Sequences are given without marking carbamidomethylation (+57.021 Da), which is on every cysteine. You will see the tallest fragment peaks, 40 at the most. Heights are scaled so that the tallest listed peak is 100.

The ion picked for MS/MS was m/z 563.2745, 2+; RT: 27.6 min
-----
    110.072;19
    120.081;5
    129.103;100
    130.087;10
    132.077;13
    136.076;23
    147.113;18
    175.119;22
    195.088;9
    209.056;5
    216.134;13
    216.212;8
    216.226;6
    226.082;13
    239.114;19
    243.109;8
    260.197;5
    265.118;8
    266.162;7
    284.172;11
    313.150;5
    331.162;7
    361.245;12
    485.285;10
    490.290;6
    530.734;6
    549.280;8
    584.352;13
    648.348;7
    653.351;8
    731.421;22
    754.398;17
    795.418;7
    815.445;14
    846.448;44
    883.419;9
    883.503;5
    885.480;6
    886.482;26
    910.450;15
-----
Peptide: NQETYETLK (very high, 99%)
Mods: none; Molecular formula: C48H76N12O19; Explained intensity: 39%; From protein: High affinity immunoglobulin epsilon receptor subunit gamma (FCER1G, P30273); Residues: 72-80; Taxon: Homo sapiens
Identified fragments: y1-H2O at 129.103 | Imm-Y at 136.076 | y1 at 147.113 | y6 at 754.398 | b2-NH3 at 226.082 | y3 at 361.245 | y1-NH3 at 130.087 | b2 at 243.109 | y5 at 653.351 | y4 at 490.290 | y2 at 260.197

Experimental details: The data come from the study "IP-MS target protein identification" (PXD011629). Sample conditions: material: SDS-PAGE gel band of immunoprecipitate; treatment: immunoprecipitation with monoclonal antibody; extract: antibody pull-down, in-gel digest. The digestion used trypsin. Fragmentation used: HCD.